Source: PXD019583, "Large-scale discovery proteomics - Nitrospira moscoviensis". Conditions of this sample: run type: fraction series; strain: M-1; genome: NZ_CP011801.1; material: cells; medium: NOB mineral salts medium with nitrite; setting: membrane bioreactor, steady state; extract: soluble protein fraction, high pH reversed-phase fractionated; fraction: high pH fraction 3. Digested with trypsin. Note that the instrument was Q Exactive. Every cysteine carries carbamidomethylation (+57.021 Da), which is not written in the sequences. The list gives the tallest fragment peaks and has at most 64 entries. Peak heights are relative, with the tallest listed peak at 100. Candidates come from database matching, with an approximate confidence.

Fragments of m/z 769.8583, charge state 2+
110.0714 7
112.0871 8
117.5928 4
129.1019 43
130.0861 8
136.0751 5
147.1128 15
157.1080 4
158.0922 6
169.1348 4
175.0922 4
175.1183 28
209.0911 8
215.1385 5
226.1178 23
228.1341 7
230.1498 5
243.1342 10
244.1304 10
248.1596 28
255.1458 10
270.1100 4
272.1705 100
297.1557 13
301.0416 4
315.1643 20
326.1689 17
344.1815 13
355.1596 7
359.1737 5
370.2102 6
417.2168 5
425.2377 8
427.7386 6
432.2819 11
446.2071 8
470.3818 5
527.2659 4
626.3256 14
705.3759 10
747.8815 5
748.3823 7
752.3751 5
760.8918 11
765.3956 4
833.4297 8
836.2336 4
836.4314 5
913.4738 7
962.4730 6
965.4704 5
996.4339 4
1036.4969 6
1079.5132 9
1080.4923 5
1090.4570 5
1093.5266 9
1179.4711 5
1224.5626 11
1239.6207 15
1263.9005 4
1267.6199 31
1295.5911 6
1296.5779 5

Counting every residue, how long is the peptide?
Its length is 14 residues.

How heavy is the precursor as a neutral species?
That works out to 1537.702 Da: (m/z − 1.00728) × 2.

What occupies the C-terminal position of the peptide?
K, lysine.

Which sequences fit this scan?
DKAMMEQASDAITK
Confidence: 99%
Other candidates: none in contention

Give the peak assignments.
y1-H2O (129.1019), y1-NH3 (130.0861), y1 (147.1128), b2-H2O (226.1178), y2-H2O (230.1498), b2 (244.1304), y2 (248.1596), b3-H2O (297.1557), b3 (315.1643), y7-H2O 2+ (344.1815), y8 2+ (417.2168), y4 (432.2819), b4 (446.2071), y7 (705.3759), y8 (833.4297), y9 (962.4730), y10 (1093.5266), y11 (1224.5626), y12 (1295.5911)

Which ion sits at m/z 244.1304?
m/z 244.1304 is identified as b2, representing the first 2 residues (DK), charge 1+.

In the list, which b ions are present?
b2, b3 and b4.

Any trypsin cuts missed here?
Missed cleavage count: 1; located after K2.

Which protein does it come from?
histidine kinase (NITMOv2_0569, A0A0K2G7U8), residues 147 to 160.